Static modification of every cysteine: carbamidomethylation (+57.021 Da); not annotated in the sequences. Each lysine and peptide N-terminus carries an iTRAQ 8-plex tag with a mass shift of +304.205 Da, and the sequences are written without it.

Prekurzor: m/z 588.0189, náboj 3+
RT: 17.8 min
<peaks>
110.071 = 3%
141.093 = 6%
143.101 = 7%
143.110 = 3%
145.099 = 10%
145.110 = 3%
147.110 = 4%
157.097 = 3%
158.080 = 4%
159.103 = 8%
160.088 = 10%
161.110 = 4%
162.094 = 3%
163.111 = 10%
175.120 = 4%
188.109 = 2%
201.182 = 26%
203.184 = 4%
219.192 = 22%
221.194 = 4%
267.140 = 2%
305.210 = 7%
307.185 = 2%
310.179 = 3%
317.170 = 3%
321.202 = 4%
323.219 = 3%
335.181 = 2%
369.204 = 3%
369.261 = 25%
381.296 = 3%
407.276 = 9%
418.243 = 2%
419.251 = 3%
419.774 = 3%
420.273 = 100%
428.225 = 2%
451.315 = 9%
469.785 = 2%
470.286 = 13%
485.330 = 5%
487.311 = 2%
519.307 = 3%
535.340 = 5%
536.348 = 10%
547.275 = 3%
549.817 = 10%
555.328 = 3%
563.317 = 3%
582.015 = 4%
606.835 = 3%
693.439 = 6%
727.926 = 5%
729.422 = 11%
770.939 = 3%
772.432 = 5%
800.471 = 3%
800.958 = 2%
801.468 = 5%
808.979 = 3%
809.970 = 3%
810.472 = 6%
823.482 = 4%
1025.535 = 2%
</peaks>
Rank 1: KSDGESVK - 90%
Monoisotopic mass: 1761.0400 Da | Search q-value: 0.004 | Observed mass: 1761.035 Da | Order not fixed by the main ion series: S2-D3, G4-E5
Assignments:
<peaks>
110.071 = 3% none
141.093 = 6% none
143.101 = 7% none
143.110 = 3% none
145.099 = 10% none
145.110 = 3% none
147.110 = 4% none
157.097 = 3% none
158.080 = 4% none
159.103 = 8% none
160.088 = 10% none
161.110 = 4% none
162.094 = 3% none
163.111 = 10% none
175.120 = 4% none
188.109 = 2% none
201.182 = 26% none
203.184 = 4% none
219.192 = 22% none
221.194 = 4% none
267.140 = 2% none
305.210 = 7% whole tag
307.185 = 2% none
310.179 = 3% none
317.170 = 3% none
321.202 = 4% none
323.219 = 3% none
335.181 = 2% none
369.204 = 3% none
369.261 = 25% b1++
381.296 = 3% none
407.276 = 9% none
418.243 = 2% none
419.251 = 3% none
419.774 = 3% none
420.273 = 100% none
428.225 = 2% none
451.315 = 9% y1
469.785 = 2% none
470.286 = 13% b3++
485.330 = 5% none
487.311 = 2% none
519.307 = 3% none
535.340 = 5% none
536.348 = 10% none
547.275 = 3% none
549.817 = 10% none
555.328 = 3% none
563.317 = 3% b5++
582.015 = 4% p-H2O+++
606.835 = 3% b6++
693.439 = 6% none
727.926 = 5% none
729.422 = 11% none
770.939 = 3% none
772.432 = 5% none
800.471 = 3% none
800.958 = 2% none
801.468 = 5% none
808.979 = 3% none
809.970 = 3% none
810.472 = 6% none
823.482 = 4% y5
1025.535 = 2% y7
</peaks>

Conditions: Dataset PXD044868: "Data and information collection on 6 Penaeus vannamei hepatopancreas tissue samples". This sample is of Penaeus vannamei origin. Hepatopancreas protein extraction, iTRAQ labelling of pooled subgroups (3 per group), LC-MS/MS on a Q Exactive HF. The sample: material: hepatopancreas; treatment: white spot syndrome virus infection; time: 12 h post infection. Digestion protease: trypsin. Data were collected on Q Exactive HF.